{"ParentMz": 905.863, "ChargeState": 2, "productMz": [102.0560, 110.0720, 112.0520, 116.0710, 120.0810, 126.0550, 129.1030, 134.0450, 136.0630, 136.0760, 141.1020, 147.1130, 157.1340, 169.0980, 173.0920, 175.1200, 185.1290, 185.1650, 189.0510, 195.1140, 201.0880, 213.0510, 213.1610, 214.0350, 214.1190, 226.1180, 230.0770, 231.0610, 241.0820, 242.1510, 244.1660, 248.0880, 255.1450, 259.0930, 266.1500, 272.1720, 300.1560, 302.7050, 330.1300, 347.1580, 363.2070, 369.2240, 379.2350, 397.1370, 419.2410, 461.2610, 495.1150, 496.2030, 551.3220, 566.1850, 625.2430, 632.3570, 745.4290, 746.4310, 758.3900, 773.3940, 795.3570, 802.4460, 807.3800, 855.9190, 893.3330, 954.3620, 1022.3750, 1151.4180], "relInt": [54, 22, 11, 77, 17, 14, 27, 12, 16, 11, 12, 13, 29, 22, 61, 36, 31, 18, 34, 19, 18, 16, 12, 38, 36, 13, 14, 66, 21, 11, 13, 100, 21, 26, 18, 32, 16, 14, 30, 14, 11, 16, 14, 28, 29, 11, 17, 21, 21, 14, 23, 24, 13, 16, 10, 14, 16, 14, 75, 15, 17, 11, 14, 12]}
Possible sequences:
1. AIDPDS[+79.9663]DVEEEALVND [confident, 99%]
Molecular formula: C71H112N17O36P
Cleavages seen: 8 of 15
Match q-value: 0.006
Protein: Eukaryotic translation initiation factor 3 subunit L (NCU06279, Q7SB62)
Organism: Neurospora crassa
Precursor neutral mass: 1809.711 Da
Specificity: one end was not made by the enzyme
Residues the ladder does not order: A1-I2, P4-V8, E11-L13
Fragment matches:
ion	m/z
y2	248.0880
y2-NH3	231.0610
Imm-E	102.0560
b2	185.1290
y3-NH3	330.1300
a2	157.1340
b8	893.3330
int(DPDS[+79.9663])	495.1150
b8-H3PO4	795.3570
b3	300.1560
y3	347.1580
b9	1022.3750
y2-H2O	230.0770
b10	1151.4180
y1	134.0450

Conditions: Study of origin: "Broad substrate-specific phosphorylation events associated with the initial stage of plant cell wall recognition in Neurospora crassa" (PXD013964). The biological material was derived from Neurospora crassa. Recorded for this sample: strain: FGSC 2489; genotype: wild type; medium: Vogel's salts, pre-grown on 2% sucrose; treatment: cellobiose; dose: 0.5%; time: 2 minute; extract: IMAC phosphopeptide enrichment. The enzyme used for digestion was trypsin. The instrument used was Q Exactive.